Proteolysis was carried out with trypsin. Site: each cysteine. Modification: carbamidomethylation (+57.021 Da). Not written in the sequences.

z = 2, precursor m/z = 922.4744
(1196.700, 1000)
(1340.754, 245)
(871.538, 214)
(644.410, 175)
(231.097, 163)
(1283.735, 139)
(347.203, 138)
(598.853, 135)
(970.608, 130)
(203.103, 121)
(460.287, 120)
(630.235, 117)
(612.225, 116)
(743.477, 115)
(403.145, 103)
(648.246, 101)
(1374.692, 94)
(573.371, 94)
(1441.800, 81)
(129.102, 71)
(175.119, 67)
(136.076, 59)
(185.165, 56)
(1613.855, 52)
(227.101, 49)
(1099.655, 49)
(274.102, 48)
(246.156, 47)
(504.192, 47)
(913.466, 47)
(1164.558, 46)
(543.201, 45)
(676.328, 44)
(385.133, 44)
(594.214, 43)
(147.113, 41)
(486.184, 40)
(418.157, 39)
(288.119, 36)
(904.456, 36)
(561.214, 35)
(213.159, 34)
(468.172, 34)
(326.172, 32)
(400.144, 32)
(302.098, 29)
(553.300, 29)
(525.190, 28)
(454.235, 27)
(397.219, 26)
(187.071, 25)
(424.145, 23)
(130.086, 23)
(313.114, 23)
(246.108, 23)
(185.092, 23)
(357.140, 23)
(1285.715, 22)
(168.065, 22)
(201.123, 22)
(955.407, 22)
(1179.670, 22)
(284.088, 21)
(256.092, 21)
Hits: no peptide assigned
Measured neutral mass: 1842.934 Da